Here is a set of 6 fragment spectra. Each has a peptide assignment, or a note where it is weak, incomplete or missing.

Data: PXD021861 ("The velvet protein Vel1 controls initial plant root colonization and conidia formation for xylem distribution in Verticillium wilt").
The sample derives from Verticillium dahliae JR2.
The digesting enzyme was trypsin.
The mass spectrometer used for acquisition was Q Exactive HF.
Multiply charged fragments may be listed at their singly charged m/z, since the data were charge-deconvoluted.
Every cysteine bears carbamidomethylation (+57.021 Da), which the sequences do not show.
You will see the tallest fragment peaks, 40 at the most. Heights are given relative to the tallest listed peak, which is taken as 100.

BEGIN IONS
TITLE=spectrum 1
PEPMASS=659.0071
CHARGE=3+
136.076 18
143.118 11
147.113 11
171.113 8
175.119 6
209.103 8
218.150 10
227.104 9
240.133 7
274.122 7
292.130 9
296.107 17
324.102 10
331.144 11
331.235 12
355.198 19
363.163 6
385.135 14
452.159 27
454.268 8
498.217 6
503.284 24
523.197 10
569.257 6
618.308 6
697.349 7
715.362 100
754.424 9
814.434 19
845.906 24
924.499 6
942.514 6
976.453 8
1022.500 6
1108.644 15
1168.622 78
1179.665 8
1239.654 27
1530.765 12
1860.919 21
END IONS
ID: LGICYQAPEKVPN[+0.9840]GDLAK picked at isotope +1 (0.70)
Peak labels: y1 = 147.113; y2 = 218.150; y3 = 331.235; y5 = 503.284; y6 = 618.308; y7 = 715.362; y8 = 814.434; y9 = 942.514; y11 = 1168.622; y12 = 1239.654; y14 = 1530.765; y15 2+ = 845.906; y17 = 1860.919; b2 = 171.113; y7-H2O = 697.349; a2 = 143.118; PE internal = 227.104; IC internal = 274.122; YQ internal = 292.130; CY-CO internal = 296.107; CY internal = 324.102; GIC internal = 331.144; PEK internal = 355.198; PN[+0.9840]GD internal = 385.135; CYQ internal = 452.159; PEKV internal = 454.268; PN[+0.9840]GDL internal = 498.217; CYQA internal = 523.197; PN[+0.9840]GDLA internal = 569.257; imm Y = 136.076

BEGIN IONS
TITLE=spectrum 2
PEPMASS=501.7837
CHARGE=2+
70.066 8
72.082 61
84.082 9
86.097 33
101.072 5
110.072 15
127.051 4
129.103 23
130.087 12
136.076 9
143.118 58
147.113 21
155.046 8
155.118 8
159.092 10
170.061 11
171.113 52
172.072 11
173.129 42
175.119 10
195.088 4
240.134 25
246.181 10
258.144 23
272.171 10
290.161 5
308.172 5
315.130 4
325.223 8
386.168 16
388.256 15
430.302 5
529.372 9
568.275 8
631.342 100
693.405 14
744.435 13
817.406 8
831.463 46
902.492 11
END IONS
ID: VASIGADAAVK picked at isotope +1 (0.90)
Theoretical neutral mass: 1000.5553 Da; Backbone bonds with an ion: 7 of 10
Peak labels: y1 = 147.113; y2 = 246.181; y4 = 388.256; y7 = 631.342; y8 = 744.435; y9 = 831.463; y10 = 902.492; b2 = 171.113; b3 = 258.144; y1-H2O = 129.103; y1-NH3 = 130.087; b3-H2O = 240.134; a2 = 143.118; GADA internal = 315.130; imm V = 72.082; imm K-NH3 = 84.082; imm L/I = 86.097

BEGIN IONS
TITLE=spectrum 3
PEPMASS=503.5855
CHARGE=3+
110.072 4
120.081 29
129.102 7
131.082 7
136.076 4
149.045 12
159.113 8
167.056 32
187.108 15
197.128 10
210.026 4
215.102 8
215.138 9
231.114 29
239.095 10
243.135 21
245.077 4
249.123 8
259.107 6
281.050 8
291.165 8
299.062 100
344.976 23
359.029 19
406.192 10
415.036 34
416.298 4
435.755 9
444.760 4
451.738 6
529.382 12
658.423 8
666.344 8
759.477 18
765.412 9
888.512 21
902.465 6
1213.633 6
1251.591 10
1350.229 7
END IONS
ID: ASVDAYHVFIN[+0.9840]GSK (0.90)
Theoretical neutral mass: 1507.7307 Da; Backbone bonds with an ion: 6 of 13
Peak labels: y3 = 291.165; y4 = 406.192; y6 = 666.344; y7 = 765.412; y8 = 902.465; y8 2+ = 451.738; y11 = 1251.591; y1-H2O = 129.102; a2 = 131.082; imm H = 110.072; imm F = 120.081; imm Y = 136.076

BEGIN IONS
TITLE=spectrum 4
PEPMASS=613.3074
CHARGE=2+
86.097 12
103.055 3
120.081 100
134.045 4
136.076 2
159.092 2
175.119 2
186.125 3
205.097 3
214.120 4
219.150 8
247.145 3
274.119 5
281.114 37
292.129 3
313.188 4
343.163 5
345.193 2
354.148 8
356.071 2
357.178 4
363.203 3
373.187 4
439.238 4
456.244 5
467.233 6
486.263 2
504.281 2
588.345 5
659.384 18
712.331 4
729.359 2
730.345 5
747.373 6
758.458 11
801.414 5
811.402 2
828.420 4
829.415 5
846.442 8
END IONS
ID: FGSVLENVVFD (0.99)
Theoretical neutral mass: 1224.6027 Da; Backbone bonds with an ion: 7 of 10
Peak labels: y1 = 134.045; y2 = 281.114; b2 = 205.097; b3 = 292.129; b5 = 504.281; b7 = 747.373; b8 = 846.442; b3-H2O = 274.119; b4-H2O = 373.187; b7-H2O = 729.359; b7-NH3 = 730.345; b8-H2O = 828.420; b8-NH3 = 829.415; NV-CO internal = 186.125; NV internal = 214.120; VF-CO internal = 219.150; VF internal = 247.145; NVV internal = 313.188; ENV internal = 343.163; LEN internal = 357.178; VLEN internal = 456.244; imm L/I = 86.097; imm F = 120.081

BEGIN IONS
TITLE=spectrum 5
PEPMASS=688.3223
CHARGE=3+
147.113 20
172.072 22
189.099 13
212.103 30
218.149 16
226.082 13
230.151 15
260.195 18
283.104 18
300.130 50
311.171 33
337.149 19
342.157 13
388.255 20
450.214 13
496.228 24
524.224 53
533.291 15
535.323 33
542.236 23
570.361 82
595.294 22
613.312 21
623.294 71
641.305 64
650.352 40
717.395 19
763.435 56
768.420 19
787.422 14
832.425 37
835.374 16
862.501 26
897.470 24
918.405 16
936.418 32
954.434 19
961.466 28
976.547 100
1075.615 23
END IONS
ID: EAGFHVPDTFEDM[+15.9949]PNVLK picked at isotope +1 (0.99)
Theoretical neutral mass: 2060.9513 Da; Backbone bonds with an ion: 9 of 17
Peak labels: y1 = 147.113; y2 = 260.195; y5 = 570.361; y6 = 717.395; y7 = 832.425; y8 = 961.466; b5 = 542.236; b6 = 641.305; b9 = 954.434; y7-CH4SO = 768.420; y8-CH4SO = 897.470; b5-H2O = 524.224; b6-H2O = 623.294; b8-H2O = 835.374; b9-H2O = 936.418; a6 = 613.312; PN internal = 212.103; PNV internal = 311.171; GFH internal = 342.157

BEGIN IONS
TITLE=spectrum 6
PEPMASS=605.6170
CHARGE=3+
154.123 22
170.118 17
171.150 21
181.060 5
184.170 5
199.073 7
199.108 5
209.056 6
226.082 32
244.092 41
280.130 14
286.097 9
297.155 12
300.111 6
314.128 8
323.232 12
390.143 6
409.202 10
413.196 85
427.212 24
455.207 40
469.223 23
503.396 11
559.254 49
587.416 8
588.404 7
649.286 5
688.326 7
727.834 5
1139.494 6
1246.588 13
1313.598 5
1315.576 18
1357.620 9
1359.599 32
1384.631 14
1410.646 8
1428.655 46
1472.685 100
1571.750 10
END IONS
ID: not identified